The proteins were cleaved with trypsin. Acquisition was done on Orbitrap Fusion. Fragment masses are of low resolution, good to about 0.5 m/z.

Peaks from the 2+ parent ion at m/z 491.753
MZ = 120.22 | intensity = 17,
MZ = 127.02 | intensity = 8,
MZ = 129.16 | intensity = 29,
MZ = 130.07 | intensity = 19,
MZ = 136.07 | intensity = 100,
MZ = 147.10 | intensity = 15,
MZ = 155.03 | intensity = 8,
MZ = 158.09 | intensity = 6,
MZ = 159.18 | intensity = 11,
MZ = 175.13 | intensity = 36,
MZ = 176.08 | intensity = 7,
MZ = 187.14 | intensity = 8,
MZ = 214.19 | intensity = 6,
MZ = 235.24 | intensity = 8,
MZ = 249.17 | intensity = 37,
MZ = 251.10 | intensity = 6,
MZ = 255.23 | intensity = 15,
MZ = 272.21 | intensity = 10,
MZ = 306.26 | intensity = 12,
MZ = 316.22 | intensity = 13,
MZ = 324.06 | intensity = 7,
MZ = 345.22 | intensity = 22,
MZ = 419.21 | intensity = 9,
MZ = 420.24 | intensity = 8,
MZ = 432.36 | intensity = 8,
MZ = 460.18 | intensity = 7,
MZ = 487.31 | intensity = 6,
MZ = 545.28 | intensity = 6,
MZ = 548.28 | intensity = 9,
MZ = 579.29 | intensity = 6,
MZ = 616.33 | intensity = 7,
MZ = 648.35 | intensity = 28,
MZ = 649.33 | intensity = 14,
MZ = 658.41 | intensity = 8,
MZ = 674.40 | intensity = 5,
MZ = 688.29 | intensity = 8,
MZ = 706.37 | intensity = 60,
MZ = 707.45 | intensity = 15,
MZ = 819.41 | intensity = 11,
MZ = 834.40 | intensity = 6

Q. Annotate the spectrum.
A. 120.22: immonium F, 158.09: y1-NH3, 175.13: y1, 249.17: a2, 255.23: y2-NH3, 272.21: y2, 306.26: a3, 316.22: b3-H2O or y5-H2O++, 419.21: y3, 548.28: y4, 649.33: y5, 688.29: y6-H2O, 706.37: y6, 707.45: y6 13C, 819.41: y7

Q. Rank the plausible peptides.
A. YLGTEFPR
Posterior probability: 0.99

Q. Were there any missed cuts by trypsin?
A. It has none.

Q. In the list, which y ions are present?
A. y1, y2, y3, y4, y5, y6 and y7.

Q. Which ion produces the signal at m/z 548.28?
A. m/z: 548.28 | Ion: y4 | Description: the last 4 residues (EFPR), charge 1+